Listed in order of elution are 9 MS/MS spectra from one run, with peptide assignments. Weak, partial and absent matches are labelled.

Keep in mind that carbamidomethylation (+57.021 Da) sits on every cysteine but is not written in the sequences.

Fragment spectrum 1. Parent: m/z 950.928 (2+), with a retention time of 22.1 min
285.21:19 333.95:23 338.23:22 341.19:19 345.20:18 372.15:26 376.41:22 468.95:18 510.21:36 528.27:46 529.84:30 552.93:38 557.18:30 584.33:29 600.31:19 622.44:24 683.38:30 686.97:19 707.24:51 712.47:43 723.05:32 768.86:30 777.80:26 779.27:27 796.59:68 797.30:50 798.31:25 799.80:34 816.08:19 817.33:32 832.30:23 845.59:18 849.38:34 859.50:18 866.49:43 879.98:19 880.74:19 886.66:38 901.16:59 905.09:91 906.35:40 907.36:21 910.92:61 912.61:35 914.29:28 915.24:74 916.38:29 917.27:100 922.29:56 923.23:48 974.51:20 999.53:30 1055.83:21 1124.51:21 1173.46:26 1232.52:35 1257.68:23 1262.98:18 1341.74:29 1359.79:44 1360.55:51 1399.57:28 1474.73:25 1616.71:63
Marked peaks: y5 600.31; y12 1359.79; y13 +D 1474.73; y15 +AA 1616.71; y17++ +AA 879.98; b4 285.21; y12-H2O 1341.74; b5-H2O 338.23
Peptide: AAAAAADGAEEEDEAPREK
Certainty: 0.90
PTMs: none
Theoretical neutral mass: 1899.8446 Da
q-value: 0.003
Neutral mass: 1899.841 Da

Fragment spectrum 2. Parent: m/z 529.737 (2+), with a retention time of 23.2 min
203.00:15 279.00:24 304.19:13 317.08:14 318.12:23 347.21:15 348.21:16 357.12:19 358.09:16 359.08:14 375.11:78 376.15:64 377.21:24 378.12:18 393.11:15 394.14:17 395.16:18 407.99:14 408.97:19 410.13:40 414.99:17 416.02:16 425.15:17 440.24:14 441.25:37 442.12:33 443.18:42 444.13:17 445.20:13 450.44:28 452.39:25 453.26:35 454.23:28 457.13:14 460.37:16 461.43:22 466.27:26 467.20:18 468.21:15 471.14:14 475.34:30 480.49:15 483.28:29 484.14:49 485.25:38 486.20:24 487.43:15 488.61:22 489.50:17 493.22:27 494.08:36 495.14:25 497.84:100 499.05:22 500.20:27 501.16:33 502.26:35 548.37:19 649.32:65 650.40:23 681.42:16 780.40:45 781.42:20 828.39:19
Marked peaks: y5 461.43; y6 +S 548.37; y7 +T 649.32; y8 +M 780.40; b2 +M[+15.9949]M 279.00; b3 +M 410.13; b4-H2O 493.22; y7 isotope 650.40; y8 isotope 781.42
Peptide: M[+15.9949]MMTSGASVK
Certainty: 0.65
Could also be: MM[+15.9949]MTSGASVK, probability 0.25
The peaks do not settle the modification site.
Species: Trypanosoma cruzi
Neutral mass: 1057.459 Da

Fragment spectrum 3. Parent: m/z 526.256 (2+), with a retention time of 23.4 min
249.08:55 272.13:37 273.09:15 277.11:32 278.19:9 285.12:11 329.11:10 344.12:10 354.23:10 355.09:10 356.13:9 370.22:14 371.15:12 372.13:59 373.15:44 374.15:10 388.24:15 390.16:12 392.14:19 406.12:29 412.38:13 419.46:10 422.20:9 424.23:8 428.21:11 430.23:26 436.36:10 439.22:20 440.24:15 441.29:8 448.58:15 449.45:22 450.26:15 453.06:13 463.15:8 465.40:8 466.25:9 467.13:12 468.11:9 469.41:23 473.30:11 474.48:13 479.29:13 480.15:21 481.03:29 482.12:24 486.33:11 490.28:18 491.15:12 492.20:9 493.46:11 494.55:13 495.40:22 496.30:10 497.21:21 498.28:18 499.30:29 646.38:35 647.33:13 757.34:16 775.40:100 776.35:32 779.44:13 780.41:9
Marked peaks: y2 +PR 272.13; y4 +GT 430.23; y6 +ES 646.38; y7 +E 775.40; b2 +LY 277.11; b3 +E 406.12; y7-H2O 757.34; a2 249.08; b3-H2O or y7++ 388.24; y6 isotope 647.33; y7 isotope 776.35
Peptide: LYEESGTPR
Certainty: 0.99
PTMs: none
Theoretical neutral mass: 1050.4982 Da
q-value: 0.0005
Species: Trypanosoma cruzi
Neutral mass: 1050.497 Da

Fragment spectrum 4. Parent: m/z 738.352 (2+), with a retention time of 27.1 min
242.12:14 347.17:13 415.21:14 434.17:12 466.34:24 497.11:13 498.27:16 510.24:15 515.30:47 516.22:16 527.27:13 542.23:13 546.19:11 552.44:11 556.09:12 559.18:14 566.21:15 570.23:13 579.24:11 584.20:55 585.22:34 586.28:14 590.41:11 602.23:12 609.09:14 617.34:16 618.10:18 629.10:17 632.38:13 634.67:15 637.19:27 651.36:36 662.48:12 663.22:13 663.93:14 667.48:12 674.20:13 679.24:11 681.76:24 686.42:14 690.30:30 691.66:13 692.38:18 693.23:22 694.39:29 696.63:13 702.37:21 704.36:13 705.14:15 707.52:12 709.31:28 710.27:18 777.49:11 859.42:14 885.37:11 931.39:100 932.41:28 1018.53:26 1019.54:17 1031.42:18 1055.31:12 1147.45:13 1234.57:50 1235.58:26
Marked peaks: y6 690.30; y7 +S 777.49; y9 +PG 931.39; y9++ 466.34; y10 +S 1018.53; y11 +E 1147.45; y12 +S 1234.57; y13++ +Q 681.76; b2 +IQ 242.12; b9 885.37; b5-H2O 527.27; y9 isotope 932.41; y10 isotope 1019.54; y12 isotope 1235.58
Peptide: IQSESPGSVETDAR
Certainty: 0.99
PTMs: none
Theoretical neutral mass: 1474.6900 Da
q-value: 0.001
Species: Trypanosoma cruzi
Neutral mass: 1474.689 Da

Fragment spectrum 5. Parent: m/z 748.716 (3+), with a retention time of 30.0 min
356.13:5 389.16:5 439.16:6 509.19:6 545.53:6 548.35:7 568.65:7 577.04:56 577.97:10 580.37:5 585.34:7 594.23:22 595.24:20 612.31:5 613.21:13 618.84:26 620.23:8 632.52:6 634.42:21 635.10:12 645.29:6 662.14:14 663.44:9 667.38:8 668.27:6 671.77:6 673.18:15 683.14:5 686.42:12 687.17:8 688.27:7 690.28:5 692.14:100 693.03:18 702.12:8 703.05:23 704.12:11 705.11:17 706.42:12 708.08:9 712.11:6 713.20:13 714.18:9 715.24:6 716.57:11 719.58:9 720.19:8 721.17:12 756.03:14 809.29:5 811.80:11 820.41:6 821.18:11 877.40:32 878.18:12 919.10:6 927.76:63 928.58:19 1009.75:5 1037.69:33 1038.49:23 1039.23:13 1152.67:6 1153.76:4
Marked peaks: y10++ 548.35; y11 +G 1152.67; y11++ 577.04; y12++ +D 634.42; y14++ +KD 756.03; y15++ +E 820.41; y16++ +L 877.40; y17++ +T 927.76; y17+++ 618.84; y18+++ +Y 673.18; y19++ +G 1037.69; a7 706.42; y13++ or y19+++ 692.14; y11 isotope 1153.76
Peptide: AVGYTLEKDDGVQQSGAPRPR
Certainty: 0.90
PTMs: none
Theoretical neutral mass: 2243.1295 Da
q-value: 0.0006
Neutral mass: 2243.126 Da

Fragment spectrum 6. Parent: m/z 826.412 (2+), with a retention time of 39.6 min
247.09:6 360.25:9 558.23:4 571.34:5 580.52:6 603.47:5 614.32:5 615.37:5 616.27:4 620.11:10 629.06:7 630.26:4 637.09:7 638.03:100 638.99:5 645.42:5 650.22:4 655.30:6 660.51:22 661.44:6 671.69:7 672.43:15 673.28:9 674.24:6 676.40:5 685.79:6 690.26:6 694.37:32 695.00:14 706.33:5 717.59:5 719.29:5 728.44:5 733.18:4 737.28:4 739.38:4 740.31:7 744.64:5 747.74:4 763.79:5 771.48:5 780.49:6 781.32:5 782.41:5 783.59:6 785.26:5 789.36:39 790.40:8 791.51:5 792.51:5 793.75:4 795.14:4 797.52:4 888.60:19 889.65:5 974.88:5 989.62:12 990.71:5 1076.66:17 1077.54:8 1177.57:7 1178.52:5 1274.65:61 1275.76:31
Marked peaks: y7 603.47; y8 +G 660.51; y9 +E 789.36; y10 +V 888.60; y11 +T 989.62; y12 +S 1076.66; y14 +PT 1274.65; y14++ 638.03; y15++ +L 694.37; y9-H2O 771.48; b2-H2O 247.09; b3-H2O 360.25; b5-H2O 558.23; b6-H2O 645.42; y8 isotope 661.44; y9 isotope 790.40; y10 isotope 889.65; y11 isotope 990.71; y12 isotope 1077.54; y14 isotope 1275.76
Peptide: YTLPTSTVEGGAGAEAK
Certainty: 0.99
PTMs: none
Theoretical neutral mass: 1650.8101 Da
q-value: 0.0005
Species: Trypanosoma cruzi
Neutral mass: 1650.809 Da

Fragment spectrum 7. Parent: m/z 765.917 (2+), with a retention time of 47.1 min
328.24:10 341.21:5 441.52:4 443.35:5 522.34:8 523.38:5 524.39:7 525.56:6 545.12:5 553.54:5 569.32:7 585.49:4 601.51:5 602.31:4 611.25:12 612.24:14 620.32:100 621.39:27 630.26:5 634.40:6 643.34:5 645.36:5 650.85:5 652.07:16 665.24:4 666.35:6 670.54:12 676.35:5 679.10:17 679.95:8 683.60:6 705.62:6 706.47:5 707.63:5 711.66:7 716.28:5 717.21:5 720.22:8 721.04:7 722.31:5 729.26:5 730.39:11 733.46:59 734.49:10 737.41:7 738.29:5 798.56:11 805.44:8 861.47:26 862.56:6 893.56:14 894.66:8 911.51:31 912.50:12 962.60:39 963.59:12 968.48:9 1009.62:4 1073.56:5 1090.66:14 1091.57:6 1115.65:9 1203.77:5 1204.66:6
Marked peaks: y5 620.32; y6 +L 733.46; y7 +Q 861.47; y8 +T 962.60; y9 +Q 1090.66; y10 +L 1203.77; y11++ +V 652.07; b3 +VEV 328.24; b5 +LQ 569.32; b6 +T 670.54; b7 +Q 798.56; b8 +L 911.51; y9-NH3 1073.56; b8-H2O 893.56; y5 isotope 621.39; y6 isotope 734.49; y7 isotope 862.56; b8-H2O isotope 894.66; b8 isotope 912.50; y8 isotope 963.59; y9 isotope 1091.57
Peptide: VEVLQTQLPAYNR
Certainty: 0.99
PTMs: none
Theoretical neutral mass: 1529.8202 Da
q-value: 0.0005
Species: Trypanosoma cruzi
Neutral mass: 1529.819 Da

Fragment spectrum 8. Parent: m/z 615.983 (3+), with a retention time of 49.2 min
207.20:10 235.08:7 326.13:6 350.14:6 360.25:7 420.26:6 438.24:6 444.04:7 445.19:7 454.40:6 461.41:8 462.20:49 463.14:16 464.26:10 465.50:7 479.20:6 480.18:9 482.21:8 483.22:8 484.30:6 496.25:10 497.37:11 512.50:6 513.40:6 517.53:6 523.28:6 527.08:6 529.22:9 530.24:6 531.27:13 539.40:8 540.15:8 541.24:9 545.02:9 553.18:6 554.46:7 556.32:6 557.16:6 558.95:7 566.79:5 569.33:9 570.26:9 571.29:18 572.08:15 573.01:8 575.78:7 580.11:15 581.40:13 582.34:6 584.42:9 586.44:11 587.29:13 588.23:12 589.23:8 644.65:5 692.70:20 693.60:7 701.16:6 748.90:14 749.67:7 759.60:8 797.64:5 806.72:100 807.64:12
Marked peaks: y4 531.27; y10++ 571.29; y12++ +NK 692.70; y12+++ 462.20; y13++ +I 748.90; y14++ +D 806.72; y15+++ +F 587.29; b2 +SF 235.08; b3 +D 350.14; a2 207.20
Peptide: SFDINKPGEVDIENLR
Certainty: 0.90
PTMs: none
Theoretical neutral mass: 1844.9268 Da
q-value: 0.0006
Species: Trypanosoma cruzi
Neutral mass: 1844.927 Da

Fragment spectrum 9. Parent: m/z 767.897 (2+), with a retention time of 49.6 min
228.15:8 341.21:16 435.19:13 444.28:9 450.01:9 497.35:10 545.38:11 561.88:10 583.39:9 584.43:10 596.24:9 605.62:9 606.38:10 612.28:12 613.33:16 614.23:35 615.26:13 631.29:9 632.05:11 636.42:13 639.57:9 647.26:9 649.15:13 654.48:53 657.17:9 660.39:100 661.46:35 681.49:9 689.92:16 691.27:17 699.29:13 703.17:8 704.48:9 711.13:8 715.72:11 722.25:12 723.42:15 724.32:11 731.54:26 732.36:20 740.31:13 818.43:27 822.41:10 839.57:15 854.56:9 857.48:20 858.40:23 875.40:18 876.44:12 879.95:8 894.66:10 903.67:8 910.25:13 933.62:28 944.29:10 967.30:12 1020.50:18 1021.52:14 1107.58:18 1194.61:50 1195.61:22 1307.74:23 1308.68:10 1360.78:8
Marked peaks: y3 +FLR 435.19; y5 +PQ 660.39; y6 +A 731.54; y7 +S 818.43; y8 +D 933.62; y9 +S 1020.50; y10 +S 1107.58; y11 +S 1194.61; y12 +I 1307.74; y12++ 654.48; y13++ +I 711.13; b2 +NI 228.15; b3 +I 341.21; b9 875.40; b13 1360.78; b5-H2O 497.35; b7-H2O 699.29; b9-H2O 857.48; b9-NH3 858.40; y4-H2O or y10-H2O++ 545.38; y5 isotope 661.46; b9 isotope 876.44; y9 isotope 1021.52; y11 isotope 1195.61; y12 isotope 1308.68
Peptide: NIISSSDSAPQFLR
Certainty: 0.99
PTMs: none
Theoretical neutral mass: 1533.7787 Da
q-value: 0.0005
Species: Trypanosoma cruzi
Neutral mass: 1533.779 Da

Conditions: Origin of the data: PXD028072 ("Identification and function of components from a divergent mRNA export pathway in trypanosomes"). Origin (species): Trypanosoma cruzi Dm28c. Conditions of this sample: strain: Dm28c; genotype: wild type. Proteolysis: trypsin. Acquired on LTQ Orbitrap XL ETD. Fragment m/z values are accurate only to about 0.5.